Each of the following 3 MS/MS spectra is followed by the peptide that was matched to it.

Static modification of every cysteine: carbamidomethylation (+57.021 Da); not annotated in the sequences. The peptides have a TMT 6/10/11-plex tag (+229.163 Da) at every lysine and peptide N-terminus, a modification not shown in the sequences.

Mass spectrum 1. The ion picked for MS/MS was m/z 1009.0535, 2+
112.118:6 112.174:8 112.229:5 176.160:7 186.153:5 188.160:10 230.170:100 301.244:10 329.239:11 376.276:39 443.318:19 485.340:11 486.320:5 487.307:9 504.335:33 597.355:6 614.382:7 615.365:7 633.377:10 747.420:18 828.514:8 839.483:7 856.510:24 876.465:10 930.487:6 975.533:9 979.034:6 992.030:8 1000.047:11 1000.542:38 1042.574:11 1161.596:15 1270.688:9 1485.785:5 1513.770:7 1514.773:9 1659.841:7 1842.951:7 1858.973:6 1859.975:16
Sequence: VRELEGEVENEQK, probability 99%
Error: +1.5 ppm
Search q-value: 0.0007
Explained peaks: 376.276 [y1] | 504.335 [y2] | 633.377 [y3] | 747.420 [y4] | 876.465 [y5] | 975.533 [y6] | 1161.596 [y8] | 329.239 [b1] | 485.340 [b2] | 614.382 [b3] | 856.510 [b5] | 1042.574 [b7] | 1270.688 [b9] | 1513.770 [b11] | 487.307 [y2-17] | 615.365 [y3-18] | 597.355 [b3-17] | 839.483 [b5-17] | 301.244 [a1] | 828.514 [a5] | 1485.785 [a11] | 1000.047 [parent-18(2+)] | 1000.542 [parent-17(2+)] | 230.170 [intact tag] | 1514.773 [b11 isotope]

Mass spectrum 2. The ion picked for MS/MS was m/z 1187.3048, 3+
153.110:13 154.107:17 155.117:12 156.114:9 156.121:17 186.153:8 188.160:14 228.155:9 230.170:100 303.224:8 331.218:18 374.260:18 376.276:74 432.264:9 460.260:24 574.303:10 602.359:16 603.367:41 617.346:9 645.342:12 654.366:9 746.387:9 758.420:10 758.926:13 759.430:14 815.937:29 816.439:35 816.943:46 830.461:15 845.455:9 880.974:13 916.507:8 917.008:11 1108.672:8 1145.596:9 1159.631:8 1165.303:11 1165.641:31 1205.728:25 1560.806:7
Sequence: TEGGATVTVKDDQVFSM(ox)NPPKYDK, probability 99%
Error: -3.5 ppm
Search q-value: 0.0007
Protein: Myosin-4 (Myh4, Q5SX39)
Residues: 64-87
Explained peaks: 376.276 [y1] | 654.366 [y3] | 1108.672 [y5] | 1205.728 [y6] | 603.367 [y6(2+)] | 331.218 [b1] | 460.260 [b2] | 574.303 [b4] | 645.342 [b5] | 746.387 [b6] | 845.455 [b7] | 759.430 [b11(2+)] | 816.943 [b12(2+)] | 880.974 [b13(2+)] | 303.224 [a1] | 432.264 [a2] | 617.346 [a5] | 830.461 [int. PPKYD] | 230.170 [intact tag]

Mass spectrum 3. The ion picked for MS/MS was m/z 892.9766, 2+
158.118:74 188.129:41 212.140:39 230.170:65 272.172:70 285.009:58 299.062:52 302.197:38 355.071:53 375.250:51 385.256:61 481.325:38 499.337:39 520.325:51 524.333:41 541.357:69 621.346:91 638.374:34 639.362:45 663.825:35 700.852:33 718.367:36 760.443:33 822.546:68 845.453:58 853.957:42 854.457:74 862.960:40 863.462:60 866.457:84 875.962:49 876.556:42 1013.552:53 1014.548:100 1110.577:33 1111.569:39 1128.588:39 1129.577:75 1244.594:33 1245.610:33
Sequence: ESSLRPDDDRIPR, probability 90%
Error: +0.4 ppm
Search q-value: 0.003
Protein: Eukaryotic translation initiation factor 3 subunit A (Eif3a, P23116)
Residues: 947-959
Explained peaks: 272.172 [y2] | 385.256 [y3] | 541.357 [y4] | 1014.548 [b7] | 1129.577 [b8] | 1244.594 [b9] | 700.852 [b10(2+)] | 524.333 [y4-17] | 638.374 [y5-18] | 639.362 [y5-17] | 1111.569 [b8-18] | 230.170 [intact tag]

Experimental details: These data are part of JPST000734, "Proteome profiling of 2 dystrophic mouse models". In terms of species, the sample is from Mus musculus. Digest: trypsin. Spectra were recorded on Q Exactive using HCD fragmentation.